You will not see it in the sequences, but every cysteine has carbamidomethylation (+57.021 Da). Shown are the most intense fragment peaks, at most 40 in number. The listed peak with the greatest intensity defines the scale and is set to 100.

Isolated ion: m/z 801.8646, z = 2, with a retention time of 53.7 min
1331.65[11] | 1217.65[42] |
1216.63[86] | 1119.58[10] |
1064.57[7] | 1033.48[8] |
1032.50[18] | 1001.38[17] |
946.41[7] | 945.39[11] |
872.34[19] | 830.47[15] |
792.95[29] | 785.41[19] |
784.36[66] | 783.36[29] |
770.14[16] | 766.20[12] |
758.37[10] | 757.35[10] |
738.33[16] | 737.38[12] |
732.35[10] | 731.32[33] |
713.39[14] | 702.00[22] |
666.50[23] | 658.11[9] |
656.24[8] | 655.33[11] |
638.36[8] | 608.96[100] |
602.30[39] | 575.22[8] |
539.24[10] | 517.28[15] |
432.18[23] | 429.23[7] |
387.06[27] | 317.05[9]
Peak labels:
ion	m/z
y3 +AAR	317.05
y4 +D	432.18
y6 +GL	602.30
y7 +E	731.32
y8 +V	830.47
y9 +D	945.39
y10 +S	1032.50
y11 +S	1119.58
y12 +P	1216.63
y12^2+	608.96
y13 +D	1331.65
y13^2+	666.50
y14^2+ +A	702.00
b4	387.06
b7 +PSS	658.11
b9 +DV	872.34
b10 +E	1001.38
y7-H2O	713.39
y15-H2O^2+	757.35
p-H2O^2+	792.95
y7 isotope	732.35
y9 isotope	946.41
y10 isotope	1033.48
y12 isotope	1217.65
Candidates, best first: {"AEADPSSDVEGLDAAR": "confident"}
Modified residues: none
Calculated monoisotopic mass: 1601.7169 Da
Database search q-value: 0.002
Protein: Homoserine dehydrogenase (HNR31_002423, A0A7W0BZ40)
Position in protein: 190-205
Taxon: Thermaerobacillus caldiproteolyticus
Neutral mass: 1601.715 Da
Specificity: one end was not made by the enzyme
Order not fixed by the main ion series: A1-E2, G11-L12, A14-R16

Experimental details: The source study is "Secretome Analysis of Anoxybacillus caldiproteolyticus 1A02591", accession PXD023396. Taxonomy: Thermaerobacillus caldiproteolyticus. The sample: strain: 1A02591; material: culture supernatant (secretome); medium: casein medium (0.3% casein, 0.2% yeast extract, artificial seawater, pH 7.5); time: 12 h growth at 55°C; extract: TCA/acetone precipitated proteins, trypsin digest; genome: JAEILW000000000. Digestion was done with trypsin. Precursors were fragmented using CID; instrument: LTQ Orbitrap Elite. Fragments were measured at unit resolution, so match them within 0.5 m/z.